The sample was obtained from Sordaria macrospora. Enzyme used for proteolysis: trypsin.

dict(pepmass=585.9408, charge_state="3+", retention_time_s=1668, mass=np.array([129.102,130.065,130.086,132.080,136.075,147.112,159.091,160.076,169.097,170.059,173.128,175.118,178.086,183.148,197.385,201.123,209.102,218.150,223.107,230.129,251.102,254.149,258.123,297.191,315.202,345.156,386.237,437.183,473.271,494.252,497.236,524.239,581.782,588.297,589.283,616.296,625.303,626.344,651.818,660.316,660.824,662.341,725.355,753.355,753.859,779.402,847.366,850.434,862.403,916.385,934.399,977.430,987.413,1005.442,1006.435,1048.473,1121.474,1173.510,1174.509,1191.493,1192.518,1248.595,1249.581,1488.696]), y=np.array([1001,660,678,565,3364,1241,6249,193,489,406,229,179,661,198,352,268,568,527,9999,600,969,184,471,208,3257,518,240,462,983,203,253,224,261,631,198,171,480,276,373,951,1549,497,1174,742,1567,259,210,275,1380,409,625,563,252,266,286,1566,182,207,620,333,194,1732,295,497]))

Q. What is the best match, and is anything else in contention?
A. SYWASLADHHDSAPAK [confident]

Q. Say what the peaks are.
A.
  129.102 y1-H2O
  130.086 y1-NH3
  136.075 Imm-Y
  147.112 y1
  159.091 Imm-W
  169.097 AP internal
  201.123 y2-NH3
  218.150 y2
  223.107 a2
  230.129 WA-CO internal
  251.102 b2
  258.123 WA internal
  297.191 y3-H2O
  315.202 y3
  345.156 WAS internal
  386.237 y4
  437.183 b3
  473.271 y5
  588.297 y6
  616.296 y12-NH3++
  660.316 y13++
  725.355 y7
  753.355 y14++
  862.403 y8
  977.430 y9
  1048.473 y10
  1248.595 y12
  1488.696 y14-NH3

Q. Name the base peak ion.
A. m/z 223.107 corresponds to a2, i.e. the first 2 residues (SY), charge 1+, minus CO.

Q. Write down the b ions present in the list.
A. b2 and b3.